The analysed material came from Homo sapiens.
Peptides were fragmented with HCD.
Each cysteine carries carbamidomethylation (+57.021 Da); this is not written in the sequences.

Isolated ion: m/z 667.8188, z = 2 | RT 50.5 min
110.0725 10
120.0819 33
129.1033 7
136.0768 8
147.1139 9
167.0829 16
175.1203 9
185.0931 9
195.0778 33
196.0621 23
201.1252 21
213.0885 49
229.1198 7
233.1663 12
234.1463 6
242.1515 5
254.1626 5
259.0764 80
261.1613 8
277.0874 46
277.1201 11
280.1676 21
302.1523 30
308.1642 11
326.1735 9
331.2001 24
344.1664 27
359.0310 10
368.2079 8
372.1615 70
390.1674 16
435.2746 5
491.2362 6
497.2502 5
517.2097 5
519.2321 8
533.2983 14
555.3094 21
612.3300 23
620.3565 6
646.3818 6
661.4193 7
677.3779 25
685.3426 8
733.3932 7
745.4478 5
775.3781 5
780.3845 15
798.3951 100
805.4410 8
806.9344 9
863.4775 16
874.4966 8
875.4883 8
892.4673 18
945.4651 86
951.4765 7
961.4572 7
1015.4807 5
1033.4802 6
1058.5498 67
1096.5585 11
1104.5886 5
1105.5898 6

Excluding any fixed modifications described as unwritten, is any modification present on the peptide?
Yes, the peptide has oxidation on M2.

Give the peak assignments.
mz,ion
120.0819,F immonium
213.0885,b2-CH4SO
233.1663,internal LF-CO
254.1626,internal PR
259.0764,b2-H2O
261.1613,internal LF
277.0874,b2
277.1201,internal FE
302.1523,y2
326.1735,b3-CH4SO
368.2079,internal GGPR
372.1615,b3-H2O
519.2321,b4-H2O
555.3094,y4
612.3300,y5
780.3845,y7-H2O
798.3951,y7
945.4651,y8
1015.4807,b9-H2O
1033.4802,b9
1058.5498,y9

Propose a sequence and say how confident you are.
EM[Oxidation]LFEGGPRPW
Assignment confidence: firm